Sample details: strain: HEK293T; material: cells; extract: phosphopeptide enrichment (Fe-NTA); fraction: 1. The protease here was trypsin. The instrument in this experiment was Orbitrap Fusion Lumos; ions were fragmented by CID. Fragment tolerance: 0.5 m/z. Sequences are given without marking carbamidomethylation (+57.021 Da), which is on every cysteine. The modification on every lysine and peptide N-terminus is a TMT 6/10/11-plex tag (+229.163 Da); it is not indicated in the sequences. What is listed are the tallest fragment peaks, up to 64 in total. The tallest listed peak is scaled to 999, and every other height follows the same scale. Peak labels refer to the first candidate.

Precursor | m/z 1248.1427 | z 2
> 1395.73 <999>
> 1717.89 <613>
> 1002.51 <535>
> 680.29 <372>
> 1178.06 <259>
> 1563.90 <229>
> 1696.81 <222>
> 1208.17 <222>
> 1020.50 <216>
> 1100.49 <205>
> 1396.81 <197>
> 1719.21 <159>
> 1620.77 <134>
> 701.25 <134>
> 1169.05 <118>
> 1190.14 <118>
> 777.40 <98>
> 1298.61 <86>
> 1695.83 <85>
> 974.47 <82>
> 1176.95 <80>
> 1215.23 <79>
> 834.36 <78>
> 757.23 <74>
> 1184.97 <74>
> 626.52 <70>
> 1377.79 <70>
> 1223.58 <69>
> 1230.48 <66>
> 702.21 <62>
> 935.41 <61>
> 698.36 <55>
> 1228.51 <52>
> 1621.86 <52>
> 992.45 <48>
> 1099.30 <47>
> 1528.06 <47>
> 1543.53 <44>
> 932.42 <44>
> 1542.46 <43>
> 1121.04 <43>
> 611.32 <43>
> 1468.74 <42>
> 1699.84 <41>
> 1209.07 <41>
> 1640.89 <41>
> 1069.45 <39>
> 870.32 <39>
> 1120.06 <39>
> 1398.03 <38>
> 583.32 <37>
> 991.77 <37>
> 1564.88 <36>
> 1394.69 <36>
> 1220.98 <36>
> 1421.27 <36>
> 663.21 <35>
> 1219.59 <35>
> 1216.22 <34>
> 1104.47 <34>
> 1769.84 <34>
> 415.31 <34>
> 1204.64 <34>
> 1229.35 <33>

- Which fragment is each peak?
  415.31: b2
583.32: a4
611.32: b4
626.52: y3
680.29: b5-H3PO4
698.36: y10++
757.23: y4
777.40: b6-H3PO4
834.36: b7-H3PO4
870.32: y5
932.42: b7
1002.51: b9-H3PO4
1020.50: y18-H3PO4++
1069.45: y18++
1100.49: b9
1104.47: y7
1298.61: y9
1377.79: y10-H2O
1395.73: y10
1396.81: y10 iso1
1563.90: y12
1564.88: y12 iso1
1620.77: y13
1621.86: y13 iso1
1640.89: b15-H3PO4
1699.84: y14-H2O
1717.89: y14

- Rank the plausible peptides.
  QGPVS[Phospho]PGPAPPPSFIMSYK
How sure: 0.99

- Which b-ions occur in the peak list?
  b2, b4, b7 and b9.

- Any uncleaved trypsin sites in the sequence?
  None.

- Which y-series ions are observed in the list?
  y3, y4, y5, y7, y9, y10, y12, y13, y14 and y18.